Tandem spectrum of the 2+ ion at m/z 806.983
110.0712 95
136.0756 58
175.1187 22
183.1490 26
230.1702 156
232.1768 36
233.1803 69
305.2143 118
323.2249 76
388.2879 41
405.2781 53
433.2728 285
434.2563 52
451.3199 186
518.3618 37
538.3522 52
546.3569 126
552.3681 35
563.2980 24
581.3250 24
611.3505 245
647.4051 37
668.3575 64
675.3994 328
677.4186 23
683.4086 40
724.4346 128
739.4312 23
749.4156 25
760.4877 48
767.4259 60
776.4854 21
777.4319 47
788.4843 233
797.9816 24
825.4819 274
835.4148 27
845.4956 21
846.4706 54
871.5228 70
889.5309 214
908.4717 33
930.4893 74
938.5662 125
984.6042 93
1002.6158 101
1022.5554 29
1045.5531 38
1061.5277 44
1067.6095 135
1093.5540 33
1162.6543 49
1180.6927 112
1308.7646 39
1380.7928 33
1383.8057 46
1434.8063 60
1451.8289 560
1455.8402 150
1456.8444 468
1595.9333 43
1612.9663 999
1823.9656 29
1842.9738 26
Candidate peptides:
* [TMTpro]-QIEITIC[Carbamidomethyl]K[TMTpro] (prob. 99%)
Explained intensity: 58%
Taxon: Rattus norvegicus
Precursor neutral mass: 1611.951 Da
Stretches of unproven order: none
Assignments: y1 at 451.3199, y2 at 611.3505, y3 at 724.4346, y4 at 825.4819, y5 at 938.5662, y6 at 1067.6095, y7 at 1180.6927, b1 at 433.2728, b2 at 546.3569, b3 at 675.3994, b4 at 788.4843, b5 at 889.5309, b6 at 1002.6158, b7 at 1162.6543, b5-H2O at 871.5228, b6-H2O at 984.6042, a1 at 405.2781, a2 at 518.3618, a3 at 647.4051, a4 at 760.4877, precursor-H2O^2+ at 797.9816, precursor at 1612.9663, cleaved tag at 305.2143
Probably mixed in: [TMTpro]-EFSVYMTK[TMTpro] [z=2] - y2 at 552.3681, b2 at 581.3250, b3 at 668.3575, y3 at 683.4086, b4 at 767.4259, y4 at 846.4706, b5 at 930.4893, b6 at 1061.5277

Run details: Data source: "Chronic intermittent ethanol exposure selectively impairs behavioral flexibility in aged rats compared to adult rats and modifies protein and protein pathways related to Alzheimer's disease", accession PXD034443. Material from Rattus norvegicus was analysed. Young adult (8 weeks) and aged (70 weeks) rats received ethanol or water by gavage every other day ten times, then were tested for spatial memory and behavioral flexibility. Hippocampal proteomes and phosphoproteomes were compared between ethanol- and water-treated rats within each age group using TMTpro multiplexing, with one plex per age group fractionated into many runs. Sample details: material: hippocampus; time: young adult (8 weeks old at start); tmt mix: ethanol gavage and water gavage rats; fraction: 9. Proteins were cut into peptides with trypsin. The spectra were recorded on Q Exactive HF.